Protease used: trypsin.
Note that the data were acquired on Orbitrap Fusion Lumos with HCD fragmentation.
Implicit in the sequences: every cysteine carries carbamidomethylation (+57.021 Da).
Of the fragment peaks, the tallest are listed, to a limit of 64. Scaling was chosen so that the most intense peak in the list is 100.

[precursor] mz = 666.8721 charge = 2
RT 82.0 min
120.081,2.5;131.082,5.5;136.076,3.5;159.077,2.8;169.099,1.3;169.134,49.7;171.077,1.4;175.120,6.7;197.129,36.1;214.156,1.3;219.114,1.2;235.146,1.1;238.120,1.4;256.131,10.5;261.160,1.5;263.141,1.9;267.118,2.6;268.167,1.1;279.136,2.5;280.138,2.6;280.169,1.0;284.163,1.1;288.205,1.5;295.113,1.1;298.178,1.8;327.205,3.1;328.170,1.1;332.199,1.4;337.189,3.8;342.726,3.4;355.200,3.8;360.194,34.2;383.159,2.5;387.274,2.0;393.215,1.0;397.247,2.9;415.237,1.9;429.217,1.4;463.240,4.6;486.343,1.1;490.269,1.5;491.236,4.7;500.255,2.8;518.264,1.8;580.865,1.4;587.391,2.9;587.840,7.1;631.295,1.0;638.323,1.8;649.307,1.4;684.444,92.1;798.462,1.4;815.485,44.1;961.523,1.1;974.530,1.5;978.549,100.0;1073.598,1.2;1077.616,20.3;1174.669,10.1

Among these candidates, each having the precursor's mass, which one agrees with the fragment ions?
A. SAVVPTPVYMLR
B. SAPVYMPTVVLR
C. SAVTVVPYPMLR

SAPVYMPTVVLR, candidate B. The b and y ions that match come to 5 for A, 17 for B and 5 for C.

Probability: 0.99
Identified fragments:
* 131.082 = a2
* 136.076 = imm(Y)
* 159.077 = b2
* 169.099 = int(AP)
* 169.134 = int(PV-CO)
* 175.120 = y1
* 197.129 = int(PV)
* 235.146 = int(VY-CO)
* 238.120 = b3-H2O
* 256.131 = b3
* 263.141 = int(VY)
* 267.118 = int(YM-CO)
* 268.167 = int(APV)
* 280.169 = int(PTV-H2O)
* 288.205 = y2
* 295.113 = int(YM)
* 298.178 = int(PTV)
* 327.205 = a4
* 337.189 = b4-H2O
* 342.726 = y6++
* 355.200 = b4
* 360.194 = int(PVY)
* 387.274 = y3
* 397.247 = int(PTVV)
* 429.217 = int(MPTV)
* 486.343 = y4
* 490.269 = a5
* 491.236 = int(PVYM)
* 500.255 = b5-H2O
* 518.264 = b5
* 587.391 = y5
* 587.840 = y10++
* 631.295 = b6-H2O
* 649.307 = b6
* 684.444 = y6
* 798.462 = y7-NH3
* 815.485 = y7
* 961.523 = y8-NH3
* 978.549 = y8
* 1077.616 = y9
* 1174.669 = y10